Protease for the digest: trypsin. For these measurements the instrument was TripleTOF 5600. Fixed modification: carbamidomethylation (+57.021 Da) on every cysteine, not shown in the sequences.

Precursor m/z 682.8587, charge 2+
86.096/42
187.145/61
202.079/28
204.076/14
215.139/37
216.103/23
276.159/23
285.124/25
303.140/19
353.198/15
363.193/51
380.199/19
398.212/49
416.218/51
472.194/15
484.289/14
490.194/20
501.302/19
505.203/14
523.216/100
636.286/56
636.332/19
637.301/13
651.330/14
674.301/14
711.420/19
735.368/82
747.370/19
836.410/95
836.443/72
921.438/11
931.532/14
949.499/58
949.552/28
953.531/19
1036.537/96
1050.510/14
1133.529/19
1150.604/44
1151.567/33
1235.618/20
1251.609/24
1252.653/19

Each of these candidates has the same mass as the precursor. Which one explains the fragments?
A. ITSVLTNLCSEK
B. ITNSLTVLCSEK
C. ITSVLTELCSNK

ITNSLTVLCSEK, listed as B. Matched ions (b and y): 5 for A, 10 for B and 2 for C.

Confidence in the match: firm, 99%
Fragment assignments: 276.159 [y2 +EK], 363.193 [y3 +S], 523.216 [y4 +C], 735.368 [y6 +VL], 836.410 [y7 +T], 949.499 [y8 +L], 1036.537 [y9 +S], 1251.609 [y11 +TN], 215.139 [b2 +IT], 416.218 [b4 +NS], 505.203 [y4-H2O], 1133.529 [y10-NH3], 187.145 [a2], 490.194 [int(LCSE)], 86.096 [L/I immonium]